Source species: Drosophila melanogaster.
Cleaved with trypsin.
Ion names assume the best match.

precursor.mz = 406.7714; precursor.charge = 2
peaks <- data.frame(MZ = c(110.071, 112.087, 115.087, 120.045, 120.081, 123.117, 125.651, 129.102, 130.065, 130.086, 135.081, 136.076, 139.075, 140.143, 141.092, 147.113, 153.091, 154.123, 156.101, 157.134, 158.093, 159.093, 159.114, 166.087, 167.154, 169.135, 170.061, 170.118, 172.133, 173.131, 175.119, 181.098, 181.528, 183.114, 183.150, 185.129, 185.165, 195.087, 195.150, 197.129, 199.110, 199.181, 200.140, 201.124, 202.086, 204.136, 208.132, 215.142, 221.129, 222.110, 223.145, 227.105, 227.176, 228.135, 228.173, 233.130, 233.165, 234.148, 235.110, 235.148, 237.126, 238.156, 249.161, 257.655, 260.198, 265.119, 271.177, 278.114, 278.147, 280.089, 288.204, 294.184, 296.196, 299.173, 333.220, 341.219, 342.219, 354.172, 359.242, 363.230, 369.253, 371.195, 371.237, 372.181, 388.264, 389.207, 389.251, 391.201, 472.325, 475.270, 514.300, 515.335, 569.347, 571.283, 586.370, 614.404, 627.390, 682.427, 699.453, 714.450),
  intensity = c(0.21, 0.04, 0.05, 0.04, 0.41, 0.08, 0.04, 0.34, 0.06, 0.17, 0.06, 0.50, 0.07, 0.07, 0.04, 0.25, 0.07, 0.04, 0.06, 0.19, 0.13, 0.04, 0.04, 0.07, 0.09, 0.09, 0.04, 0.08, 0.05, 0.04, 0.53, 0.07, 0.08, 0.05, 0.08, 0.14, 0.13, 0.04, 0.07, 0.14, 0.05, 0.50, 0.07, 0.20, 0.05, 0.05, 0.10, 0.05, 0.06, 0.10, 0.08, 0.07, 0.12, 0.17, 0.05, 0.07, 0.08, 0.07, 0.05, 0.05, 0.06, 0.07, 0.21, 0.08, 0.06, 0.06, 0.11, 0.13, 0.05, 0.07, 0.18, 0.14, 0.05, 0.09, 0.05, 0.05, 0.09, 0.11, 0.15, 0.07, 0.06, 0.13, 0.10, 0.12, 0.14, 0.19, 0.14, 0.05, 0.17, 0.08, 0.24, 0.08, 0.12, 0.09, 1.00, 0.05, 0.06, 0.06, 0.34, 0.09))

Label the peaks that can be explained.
{"Imm-R-NH3": 112.087, "y1-NH3": 158.093, "y1": 175.119, "a2": 199.181, "b2": 227.176, "y2-NH3": 271.177, "y2": 288.204, "internal NLA": 299.173, "b3": 341.219, "y3": 359.242, "y4": 472.325, "y5-NH3": 569.347, "y5": 586.370, "y6-NH3": 682.427, "y6": 699.453}

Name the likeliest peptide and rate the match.
ILNLALR
Certainty: secure